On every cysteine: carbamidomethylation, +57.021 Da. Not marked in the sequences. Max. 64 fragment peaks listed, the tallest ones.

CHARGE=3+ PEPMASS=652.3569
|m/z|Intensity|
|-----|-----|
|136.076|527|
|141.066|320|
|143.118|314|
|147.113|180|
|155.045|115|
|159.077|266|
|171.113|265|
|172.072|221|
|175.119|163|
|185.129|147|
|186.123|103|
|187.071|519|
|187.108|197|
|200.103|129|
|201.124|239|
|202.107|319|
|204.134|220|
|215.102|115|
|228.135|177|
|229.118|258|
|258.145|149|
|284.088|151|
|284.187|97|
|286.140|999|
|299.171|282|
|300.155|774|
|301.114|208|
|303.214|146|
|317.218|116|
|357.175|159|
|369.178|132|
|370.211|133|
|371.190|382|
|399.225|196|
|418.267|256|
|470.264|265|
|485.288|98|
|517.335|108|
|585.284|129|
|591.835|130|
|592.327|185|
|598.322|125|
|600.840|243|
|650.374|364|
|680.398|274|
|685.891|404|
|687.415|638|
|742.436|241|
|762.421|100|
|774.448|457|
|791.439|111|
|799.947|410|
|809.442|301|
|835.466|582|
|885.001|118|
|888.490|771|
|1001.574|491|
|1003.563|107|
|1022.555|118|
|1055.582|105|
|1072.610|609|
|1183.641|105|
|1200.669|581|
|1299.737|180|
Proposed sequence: ADVADLAVQALNSPSTVRK
Posterior probability: 99%
Formula: C83H143N25O29
Precursor error: +0.3 ppm
Cleavages seen: 14 of 18
Protein: Epimerase/dehydrogenase (Esi_0125_0030, D7FJ06)
Location: 231-249
Protein's organism: Ectocarpus siliculosus
Order taken from the database: A1-D2, P14-V17
Annotation: int(VA-CO) = 143.118 | y1 = 147.113 | a2 = 159.077 | int(VA) = 171.113 | int(LA) = 185.129 | b2 = 187.071 | int(DV-CO) = 187.108 | int(QA) = 200.103 | int(TV) = 201.124 | int(DV) = 215.102 | int(VQ) = 228.135 | int(DL) = 229.118 | a3 = 258.145 | b3 = 286.140 | int(AVQ) = 299.171 | int(ADL) = 300.155 | y2 = 303.214 | b4 = 357.175 | int(AVQA) = 370.211 | int(ADLA) = 371.190 | int(VADL) = 399.225 | b6 = 585.284 | y11-H2O^2 = 591.835 | y11-NH3^2 = 592.327 | y11^2 = 600.840 | y12^2 = 650.374 | y13^2 = 685.891 | y6 = 687.415 | y14^2 = 742.436 | y7 = 774.448 | y15-NH3^2 = 791.439 | y15^2 = 799.947 | y16^2 = 835.466 | y17^2 = 885.001 | y8 = 888.490 | y9 = 1001.574 | y10-NH3 = 1055.582 | y10 = 1072.610 | y11-NH3 = 1183.641 | y11 = 1200.669 | y12 = 1299.737
Further peaks fit a co-eluting peptide: GNELTAQGYNVEYVTIGK, charge 3, m/z 652.66; its peaks: b2 = 172.072 | y2 = 204.134 | b3 = 301.114 | y3 = 317.218 | y4 = 418.267 | y5 = 517.335 | y6 = 680.398 | y7 = 809.442 | y9 = 1022.555

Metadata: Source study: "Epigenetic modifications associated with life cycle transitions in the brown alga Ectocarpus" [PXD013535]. The origin of the sample is Ectocarpus siliculosus. Conditions of this sample: strain: Ec32; material: histones from isolated nuclei; extract: acid-extracted histones, SDS-PAGE gel band, protease digest. Protein digestion was performed with trypsin. Data were collected with HCD fragmentation on Q Exactive HF-X.